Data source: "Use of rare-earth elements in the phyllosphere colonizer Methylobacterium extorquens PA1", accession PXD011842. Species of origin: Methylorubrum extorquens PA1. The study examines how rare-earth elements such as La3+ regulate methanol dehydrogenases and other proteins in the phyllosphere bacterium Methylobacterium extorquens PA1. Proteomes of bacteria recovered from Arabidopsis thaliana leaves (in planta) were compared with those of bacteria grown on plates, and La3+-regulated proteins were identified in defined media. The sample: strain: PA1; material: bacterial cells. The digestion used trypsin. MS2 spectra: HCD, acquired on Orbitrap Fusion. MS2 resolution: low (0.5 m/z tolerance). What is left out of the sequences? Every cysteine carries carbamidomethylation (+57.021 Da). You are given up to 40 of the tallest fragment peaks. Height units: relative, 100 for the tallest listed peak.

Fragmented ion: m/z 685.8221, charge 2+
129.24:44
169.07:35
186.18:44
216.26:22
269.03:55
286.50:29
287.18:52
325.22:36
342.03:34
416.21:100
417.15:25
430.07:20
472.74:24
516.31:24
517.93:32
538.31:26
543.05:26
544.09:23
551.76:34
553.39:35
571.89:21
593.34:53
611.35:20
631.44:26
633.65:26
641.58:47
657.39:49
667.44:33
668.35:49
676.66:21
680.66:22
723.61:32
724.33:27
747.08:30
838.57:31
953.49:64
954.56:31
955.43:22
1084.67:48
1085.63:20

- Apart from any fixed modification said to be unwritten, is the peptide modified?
  None.

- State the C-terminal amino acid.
  K = lysine.

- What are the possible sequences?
  ANTMDDGLHPTAK [almost certain, 99%]

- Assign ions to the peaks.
  m/z 416.21: y4
m/z 553.39: y5
m/z 723.61: y7
m/z 838.57: y8
m/z 953.49: y9
m/z 1084.67: y10
m/z 543.05: y10++
m/z 593.34: y11++
m/z 186.18: b2
m/z 287.18: b3
m/z 129.24: y1-H2O
m/z 169.07: b2-NH3
m/z 516.31: b5-NH3
m/z 631.44: b6-NH3
m/z 676.66: precursor-H2O++
m/z 417.15: y4 iso1
m/z 954.56: y9 iso1
m/z 1085.63: y10 iso1

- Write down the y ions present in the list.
  y4, y5, y7, y8, y9, y10 and y11.

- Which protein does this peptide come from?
  Arylesterase (KEC54_22475, A0AAX3WF62), residues 176 to 188; it is shared, with other genes numbering 2.

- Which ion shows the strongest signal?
  You are looking at y4 at m/z 416.21, which corresponds to the last 4 residues (PTAK), charge 1+.

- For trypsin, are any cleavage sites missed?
  It has none.